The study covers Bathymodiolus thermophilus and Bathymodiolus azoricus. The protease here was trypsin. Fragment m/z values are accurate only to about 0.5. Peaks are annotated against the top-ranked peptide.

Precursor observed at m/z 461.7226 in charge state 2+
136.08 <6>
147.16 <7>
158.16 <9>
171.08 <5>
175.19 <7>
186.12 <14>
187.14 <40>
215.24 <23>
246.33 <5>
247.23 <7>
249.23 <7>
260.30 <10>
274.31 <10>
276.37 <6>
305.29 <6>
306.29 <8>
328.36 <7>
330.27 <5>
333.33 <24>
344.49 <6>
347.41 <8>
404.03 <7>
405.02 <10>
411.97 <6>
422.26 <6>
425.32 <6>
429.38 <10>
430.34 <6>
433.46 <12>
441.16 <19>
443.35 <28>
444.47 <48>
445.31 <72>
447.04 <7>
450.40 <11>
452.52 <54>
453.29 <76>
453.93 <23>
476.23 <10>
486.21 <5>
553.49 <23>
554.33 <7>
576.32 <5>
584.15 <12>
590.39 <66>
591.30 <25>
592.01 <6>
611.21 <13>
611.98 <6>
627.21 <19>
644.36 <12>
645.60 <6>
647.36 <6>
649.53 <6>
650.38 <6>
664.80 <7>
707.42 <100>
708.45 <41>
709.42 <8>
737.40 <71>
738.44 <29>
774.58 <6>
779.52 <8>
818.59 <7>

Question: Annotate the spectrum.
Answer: 158.16: a2 or y1-NH3, 175.19: y1, 186.12: b2, 276.37: y2, 305.29: a3, 330.27: y3-NH3, 333.33: b3, 347.41: y3, 405.02: y7^2, 429.38: b4-H2O, 452.52: p-H2O^2, 476.23: y4, 576.32: b5, 590.39: y5, 591.30: y5 isotope, 647.36: b6, 737.40: y6, 738.44: y6 isotope

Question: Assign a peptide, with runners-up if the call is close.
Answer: NAFNEATR
Estimated confidence: confident